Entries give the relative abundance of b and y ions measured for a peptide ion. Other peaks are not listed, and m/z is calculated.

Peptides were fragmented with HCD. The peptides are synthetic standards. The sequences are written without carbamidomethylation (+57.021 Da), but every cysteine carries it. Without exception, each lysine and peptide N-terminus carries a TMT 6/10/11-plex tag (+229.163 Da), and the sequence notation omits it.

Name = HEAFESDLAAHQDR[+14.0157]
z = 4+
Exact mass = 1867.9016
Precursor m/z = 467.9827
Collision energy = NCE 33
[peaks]
184.12,1700 (b1++);
189.13,4399 (y1);
248.64,10000 (b2++);
284.16,8799 (b3++);
285.14,3999 (y4++);
304.16,1400 (y2);
320.66,2300 (y5++);
356.18,4099 (y6++);
357.69,1801 (b4++);
367.23,9702 (b1);
412.72,4500 (y7++);
422.21,1200 (b5++);
432.22,4900 (y3);
470.24,3101 (y8++);
496.27,7300 (b2);
513.75,5698 (y9++);
523.24,5200 (b7++);
567.31,9902 (b3);
569.28,9199 (y4);
578.27,4600 (y10++);
640.32,7798 (y5);
651.81,1600 (y11++);
711.35,6401 (y6);
714.38,3000 (b4);
824.44,1200 (y7);
1026.50,1300 (y9);
1045.48,1000 (b7)
$$$$

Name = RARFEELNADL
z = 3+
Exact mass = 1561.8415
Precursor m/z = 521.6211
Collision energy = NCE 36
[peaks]
132.10,2900 (y1);
247.13,1801 (y2);
386.27,200 (b1);
445.26,1200 (b5++);
509.79,3301 (b6++);
566.33,2200 (b7++);
613.41,200 (b3);
623.35,10000 (b8++);
658.87,2200 (b9++);
716.38,6802 (b10++)
$$$$

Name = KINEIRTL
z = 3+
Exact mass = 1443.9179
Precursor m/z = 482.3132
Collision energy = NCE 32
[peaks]
132.10,800 (y1);
233.15,900 (y2);
294.22,1600 (b1++);
350.76,1000 (b2++);
389.25,800 (y3);
407.78,1600 (b3++);
472.30,10000 (b4++);
502.33,3201 (y4);
528.84,1700 (b5++);
631.38,400 (y5);
745.42,800 (y6);
858.50,700 (y7)
$$$$

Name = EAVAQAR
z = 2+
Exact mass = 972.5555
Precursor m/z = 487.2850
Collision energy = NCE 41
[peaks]
175.12,10000 (y1);
246.16,1200 (y2);
359.21,2300 (b1);
430.25,5698 (b2);
445.25,1500 (y4);
529.32,8999 (b3);
600.36,5498 (b4);
615.36,3000 (y6);
728.41,2400 (b5)
$$$$

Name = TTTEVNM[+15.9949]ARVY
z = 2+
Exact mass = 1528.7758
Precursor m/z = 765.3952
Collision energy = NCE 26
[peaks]
625.32,10000 (b9++);
662.36,10000 (b4);
674.86,10000 (b10++);
761.42,10000 (b5)
$$$$

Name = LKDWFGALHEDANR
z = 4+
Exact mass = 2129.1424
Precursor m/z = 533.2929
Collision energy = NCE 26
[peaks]
175.12,600 (y1);
289.16,200 (y2);
343.25,100 (b1);
350.76,200 (b2++);
360.20,1899 (y3);
371.17,8901 (y6++);
408.27,4099 (b3++);
427.71,1300 (y7++);
463.23,200 (y8++);
475.23,3601 (y4);
491.74,300 (y9++);
501.31,900 (b4++);
509.63,5498 (b9+++);
552.65,3899 (b10+++);
565.27,200 (y10++);
574.85,500 (b5++);
590.99,2600 (b11+++);
596.64,200 (y13+++);
603.36,2500 (b6++);
604.27,7002 (y5);
614.67,500 (b12+++);
638.88,8198 (b7++);
652.68,700 (b13+++);
695.42,10000 (b8++);
741.33,2200 (y6);
763.95,200 (b9++);
854.41,200 (y7)
$$$$

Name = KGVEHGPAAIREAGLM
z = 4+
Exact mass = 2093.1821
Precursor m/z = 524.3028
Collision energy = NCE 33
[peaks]
150.06,4099 (y1);
263.14,400 (y2);
294.22,200 (b1++);
337.21,1600 (b5+++);
356.22,1300 (b6+++);
372.26,600 (b3++);
388.57,600 (b7+++);
412.25,900 (b8+++);
435.93,400 (b9+++);
436.78,4399 (b4++);
505.31,3401 (b5++);
514.78,800 (y10++);
525.66,300 (b11+++);
533.82,4700 (b6++);
568.67,400 (b12+++);
592.35,500 (b13+++);
611.36,10000 (b14+++);
617.87,200 (b8++);
649.05,5200 (b15+++);
653.39,500 (b9++);
676.34,500 (y6);
789.43,600 (y7);
852.50,100 (b12++);
860.47,1200 (y8);
872.56,200 (b4);
916.53,700 (b14++);
931.50,900 (y9);
1028.56,600 (y10);
1085.58,200 (y11)
$$$$

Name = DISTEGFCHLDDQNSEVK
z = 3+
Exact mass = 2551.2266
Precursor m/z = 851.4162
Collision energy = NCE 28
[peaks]
345.20,800 (b1);
376.28,4399 (y1);
475.34,2700 (y2);
545.31,600 (b3);
604.39,1500 (y3);
638.80,8999 (b9++);
691.42,3401 (y4);
695.34,4399 (b10++);
707.36,3401 (y10++);
752.85,7700 (b11++);
775.40,2300 (b5);
787.38,1400 (y11++);
805.46,3501 (y5);
810.36,10000 (b12++);
832.42,2300 (b6);
860.91,800 (y12++);
874.39,3999 (b13++);
889.42,1400 (y13++);
931.41,3501 (b14++);
933.52,3701 (y6);
974.93,900 (b15++);
979.49,3701 (b7);
1039.45,1899 (b16++);
1048.55,4500 (y7);
1088.99,2600 (b17++);
1139.52,3799 (b8);
1163.57,5801 (y8);
1276.66,3101 (y9);
1413.72,700 (y10)
$$$$

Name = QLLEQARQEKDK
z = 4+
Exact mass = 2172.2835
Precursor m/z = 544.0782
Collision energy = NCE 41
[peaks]
358.23,8398 (b1);
376.28,10000 (y1);
424.78,2400 (y3++);
471.31,9199 (b2);
487.62,3201 (y8+++);
489.31,2000 (y4++);
491.30,2000 (y2);
534.82,1600 (b7++);
553.33,3601 (y5++);
568.33,1200 (y10+++);
584.40,5601 (b3);
600.01,3201 (b11+++);
606.03,3999 (y11+++);
663.37,2000 (b9++);
713.44,6001 (b4);
730.93,800 (y8++);
795.45,800 (y9++);
841.50,1600 (b5);
852.00,1600 (y10++);
908.54,2800 (y11++)
$$$$

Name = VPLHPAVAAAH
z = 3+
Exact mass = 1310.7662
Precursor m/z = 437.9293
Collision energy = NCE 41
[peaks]
156.08,9199 (y1);
227.11,2700 (y2);
298.15,1100 (y3);
318.68,300 (y7++);
329.24,10000 (b1);
338.72,2800 (b4++);
369.19,1300 (y4);
387.25,700 (b5++);
422.77,1500 (b6++);
426.29,3101 (b2);
468.26,800 (y5);
472.30,500 (b7++);
507.82,100 (b8++);
539.29,800 (y6);
539.38,7402 (b3);
636.35,300 (y7);
676.43,1400 (b4)
$$$$

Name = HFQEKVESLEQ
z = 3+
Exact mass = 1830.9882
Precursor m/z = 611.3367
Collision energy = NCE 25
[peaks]
147.08,4800 (y1);
276.12,1400 (y2);
321.68,200 (b3++);
367.23,300 (b1);
386.20,300 (b4++);
389.20,400 (y3);
514.30,900 (b2);
564.83,1200 (b5++);
614.37,2500 (b6++);
678.89,4399 (b7++);
704.35,100 (y6);
722.40,3101 (b8++);
771.40,100 (b4);
778.95,6001 (b9++);
843.47,10000 (b10++);
1190.65,100 (y8)
$$$$